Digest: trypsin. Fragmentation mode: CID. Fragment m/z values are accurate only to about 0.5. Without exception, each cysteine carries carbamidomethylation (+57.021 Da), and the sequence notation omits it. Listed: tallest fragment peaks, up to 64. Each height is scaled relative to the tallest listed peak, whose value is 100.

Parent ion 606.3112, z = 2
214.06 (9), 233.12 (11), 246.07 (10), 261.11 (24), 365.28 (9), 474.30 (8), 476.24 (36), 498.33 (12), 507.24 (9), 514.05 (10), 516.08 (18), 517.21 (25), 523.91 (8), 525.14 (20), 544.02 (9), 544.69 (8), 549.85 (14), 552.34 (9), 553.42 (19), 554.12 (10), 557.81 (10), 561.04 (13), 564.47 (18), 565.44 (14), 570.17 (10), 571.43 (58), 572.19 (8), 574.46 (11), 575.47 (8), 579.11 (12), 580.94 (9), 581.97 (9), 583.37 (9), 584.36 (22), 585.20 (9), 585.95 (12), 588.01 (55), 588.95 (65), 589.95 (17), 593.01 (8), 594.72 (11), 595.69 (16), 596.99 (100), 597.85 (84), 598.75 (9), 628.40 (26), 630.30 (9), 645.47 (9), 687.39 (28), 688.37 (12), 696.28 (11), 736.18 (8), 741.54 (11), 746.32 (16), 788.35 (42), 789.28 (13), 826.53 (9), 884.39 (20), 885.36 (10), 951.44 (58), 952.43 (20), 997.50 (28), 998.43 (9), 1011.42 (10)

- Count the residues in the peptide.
  11 residues long.

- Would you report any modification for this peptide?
  The answer is no.

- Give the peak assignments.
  {"233.12": "a_2+", "246.07": "y_2+", "261.11": "b_2+", "476.24": "y_9++", "507.24": "b_4-H2O+", "516.08": "y_5+", "525.14": "b_4+", "549.85": "y_10++", "596.99": "parent-H2O++", "630.30": "y_6+", "687.39": "y_7+", "688.37": "y_7+ isotope", "696.28": "b_6+", "788.35": "y_8+", "789.28": "y_8+ isotope", "951.44": "y_9+", "952.43": "y_9+ isotope"}

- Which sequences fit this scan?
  {"IFYTGNGNVAR": "firm"}

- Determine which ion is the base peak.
  The identity of the m/z 596.99 peak is parent-H2O++: the whole peptide after loss of water.

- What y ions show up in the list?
  y2, y5, y6, y7, y8, y9 and y10.

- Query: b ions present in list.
  b2, b4 and b6.

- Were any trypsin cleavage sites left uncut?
  The peptide contains none.